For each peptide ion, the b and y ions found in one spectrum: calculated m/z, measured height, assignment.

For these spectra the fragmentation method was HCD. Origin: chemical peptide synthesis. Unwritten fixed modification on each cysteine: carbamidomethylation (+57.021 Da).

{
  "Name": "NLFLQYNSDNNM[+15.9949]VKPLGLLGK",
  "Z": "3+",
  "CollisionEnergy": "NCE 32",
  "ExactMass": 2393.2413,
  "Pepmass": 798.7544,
  "mass": [147.113,204.134,228.134,317.218,349.234,375.203,413.281,430.302,487.324,536.333,593.355,600.408,616.345,650.376,697.461,707.890,751.406,779.409,808.427,825.556,889.959,924.624,953.988,1010.530,1071.659,1084.064,1185.702,1299.745,1414.772,1501.804,1615.847,1778.911],
  "i": [9,38,64,29,1,100,2,5,19,1,2,3,2,8,71,5,11,1,17,19,24,8,8,9,3,5,2,3,2,2,3,2],
  "annotation": ["y1","y2","b2","y3","y7(2+)","b3","y8(2+)","y4","y5","y10(2+)","y11(2+)","y6","b5","y12(2+)","y7","y13(2+)","y14(2+)","b6","y15(2+)","y8","y16(2+)","y9","y17(2+)","y18(2+)","y10","y19(2+)","y11","y12","y13","y14","y15","y16"]
}

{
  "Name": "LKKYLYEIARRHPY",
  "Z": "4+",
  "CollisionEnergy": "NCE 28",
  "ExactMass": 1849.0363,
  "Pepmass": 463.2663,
  "mass": [182.081,185.644,242.186,267.176,279.134,304.844,323.718,347.858,364.701,370.281,400.220,402.212,405.250,416.193,439.907,456.762,469.771,478.958,494.261,521.283,524.644,533.345,536.960,572.294,579.658,602.815,646.429,659.357,717.933,740.888,804.936,809.492],
  "i": [5,1,6,3,12,1,17,1,1,2,6,15,12,2,3,44,3,3,2,98,4,15,43,1,100,93,4,17,1,29,14,1],
  "annotation": ["y1","b3(2+)","b2","b4(2+)","y2","y7(3+)","b5(2+)","y8(3+)","y5(2+)","b3","y6(2+)","y9(3+)","b6(2+)","y3","y10(3+)","y7(2+)","b7(2+)","b11(3+)","y11(3+)","y8(2+)","b12(3+)","b4","y12(3+)","y4","y13(3+)","y9(2+)","b5","y10(2+)","b11(2+)","y11(2+)","y12(2+)","b6"]
}

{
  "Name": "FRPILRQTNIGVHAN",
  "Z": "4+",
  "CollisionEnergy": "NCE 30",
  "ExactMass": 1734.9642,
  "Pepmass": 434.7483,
  "mass": [133.061,204.098,249.127,304.177,304.524,305.669,314.202,338.207,341.157,392.253,440.225,456.282,497.247,506.806,514.314,563.828,610.331,648.880,698.415],
  "i": [5,1,1,7,1,1,1,2,15,7,9,8,36,14,8,100,4,1,2],
  "annotation": ["y1","y2","y5(2+)","b2","b7(3+)","y6(2+)","b5(2+)","b8(3+)","y3","b6(2+)","y4","b7(2+)","y5","b8(2+)","b4","b9(2+)","y6","b11(2+)","b12(2+)"]
}